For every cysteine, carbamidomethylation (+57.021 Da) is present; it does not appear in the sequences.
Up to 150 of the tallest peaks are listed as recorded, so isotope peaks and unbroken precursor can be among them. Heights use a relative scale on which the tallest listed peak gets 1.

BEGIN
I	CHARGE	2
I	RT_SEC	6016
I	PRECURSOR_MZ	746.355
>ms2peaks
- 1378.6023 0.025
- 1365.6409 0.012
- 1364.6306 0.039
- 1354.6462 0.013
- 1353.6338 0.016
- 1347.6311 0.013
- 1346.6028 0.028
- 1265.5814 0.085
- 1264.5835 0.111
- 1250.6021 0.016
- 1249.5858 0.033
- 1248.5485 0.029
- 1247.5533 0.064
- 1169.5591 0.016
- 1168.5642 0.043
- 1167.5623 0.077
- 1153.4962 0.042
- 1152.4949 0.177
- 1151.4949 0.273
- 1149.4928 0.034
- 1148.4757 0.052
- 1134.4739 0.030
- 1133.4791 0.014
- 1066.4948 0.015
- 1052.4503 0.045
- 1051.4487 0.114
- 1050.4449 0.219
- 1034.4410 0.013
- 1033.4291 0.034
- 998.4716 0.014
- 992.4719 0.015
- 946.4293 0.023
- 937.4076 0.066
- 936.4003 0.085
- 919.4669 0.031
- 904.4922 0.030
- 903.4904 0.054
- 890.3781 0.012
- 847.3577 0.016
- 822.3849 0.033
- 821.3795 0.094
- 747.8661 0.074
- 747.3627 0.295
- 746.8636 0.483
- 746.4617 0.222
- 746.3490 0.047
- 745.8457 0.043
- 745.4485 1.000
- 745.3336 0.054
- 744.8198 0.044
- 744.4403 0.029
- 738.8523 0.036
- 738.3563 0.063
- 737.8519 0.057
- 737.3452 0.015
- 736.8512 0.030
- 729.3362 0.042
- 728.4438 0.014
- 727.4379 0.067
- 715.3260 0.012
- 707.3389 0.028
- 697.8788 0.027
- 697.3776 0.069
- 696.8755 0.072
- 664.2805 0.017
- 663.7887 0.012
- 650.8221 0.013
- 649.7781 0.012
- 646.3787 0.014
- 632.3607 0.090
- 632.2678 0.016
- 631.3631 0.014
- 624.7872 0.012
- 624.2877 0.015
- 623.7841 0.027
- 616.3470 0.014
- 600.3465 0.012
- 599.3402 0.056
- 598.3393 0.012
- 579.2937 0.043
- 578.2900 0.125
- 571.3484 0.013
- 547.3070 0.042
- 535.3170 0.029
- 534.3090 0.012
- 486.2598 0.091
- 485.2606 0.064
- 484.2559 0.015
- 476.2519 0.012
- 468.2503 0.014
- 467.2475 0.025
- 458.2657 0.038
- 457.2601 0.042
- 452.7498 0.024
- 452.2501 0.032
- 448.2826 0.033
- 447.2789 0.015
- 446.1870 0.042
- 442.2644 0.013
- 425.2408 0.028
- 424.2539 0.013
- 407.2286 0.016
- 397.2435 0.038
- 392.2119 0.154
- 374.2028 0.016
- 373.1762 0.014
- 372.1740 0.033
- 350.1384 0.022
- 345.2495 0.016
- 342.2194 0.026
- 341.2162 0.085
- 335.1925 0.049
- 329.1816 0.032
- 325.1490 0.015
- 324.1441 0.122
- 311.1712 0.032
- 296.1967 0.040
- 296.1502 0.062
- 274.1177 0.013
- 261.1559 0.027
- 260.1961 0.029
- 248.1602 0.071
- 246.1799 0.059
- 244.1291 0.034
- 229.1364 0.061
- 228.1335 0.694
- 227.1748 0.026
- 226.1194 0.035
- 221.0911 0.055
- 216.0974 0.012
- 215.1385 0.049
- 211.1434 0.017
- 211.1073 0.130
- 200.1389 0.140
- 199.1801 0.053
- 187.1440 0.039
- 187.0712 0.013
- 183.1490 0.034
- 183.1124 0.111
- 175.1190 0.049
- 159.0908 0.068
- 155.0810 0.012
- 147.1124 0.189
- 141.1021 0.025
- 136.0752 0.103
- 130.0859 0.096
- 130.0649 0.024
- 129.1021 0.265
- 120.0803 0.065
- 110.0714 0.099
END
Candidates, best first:
1. LNLTNDNEWGSTK (prob. 99%)
PTMs: none; Monoisotopic mass: 1490.7001 Da; Bond coverage: 12 of 12; Protein match: Wings apart-like protein homolog (WAPL, Q7Z5K2); Protein positions: 938-950; Taxon: Homo sapiens
Annotated peaks: 129.1021 -> y1-H2O+ | 130.0859 -> y1-NH3+ | 147.1124 -> y1+ | 159.0908 -> immonium W | 187.1440 -> internal LT-CO | 200.1389 -> a2+ | 211.1073 -> b2-NH3+ | 215.1385 -> internal LT | 216.0974 -> internal TN | 228.1335 -> b2+ | 229.1364 -> b2+ 13C | 248.1602 -> y2+ | 311.1712 -> internal NLT-H2O | 329.1816 -> internal NLT | 335.1925 -> y3+ | 341.2162 -> b3+ | 342.2194 -> b3+ 13C | 374.2028 -> y4-H2O+ | 392.2119 -> y4+ | 424.2539 -> b4-H2O+ | 425.2408 -> b4-NH3+ | 442.2644 -> b4+ | 578.2900 -> y5+ | 579.2937 -> y5+ 13C | 623.7841 -> y11-H2O++ | 624.2877 -> y11-H2O++ 13C | 624.7872 -> y11-H2O++ 13C2 | 707.3389 -> y6+ | 737.8519 -> parent-NH3++ | 738.3563 -> parent-NH3++ 13C | 738.8523 -> parent-NH3++ 13C2 | 821.3795 -> y7+ | 822.3849 -> y7+ 13C | 936.4003 -> y8+ | 937.4076 -> y8+ 13C | 1033.4291 -> y9-NH3+ | 1034.4410 -> y9-NH3+ 13C | 1050.4449 -> y9+ | 1051.4487 -> y9+ 13C | 1052.4503 -> y9+ 13C2 | 1133.4791 -> y10-H2O+ | 1134.4739 -> y10-NH3+ | 1151.4949 -> y10+ | 1152.4949 -> y10+ 13C | 1153.4962 -> y10+ 13C2 | 1247.5533 -> y11-NH3+ | 1248.5485 -> y11-NH3+ 13C | 1264.5835 -> y11+ | 1265.5814 -> y11+ 13C | 1378.6023 -> y12+

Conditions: Taxonomy: Homo sapiens. Recorded for this sample: strain: K562; treatment: none (nuclear proteome); extract: nuclear extract, FASP digest; method: label-free, SAX fractionation; fraction: SAX pH 8. Tandem mass spectra were obtained by HCD.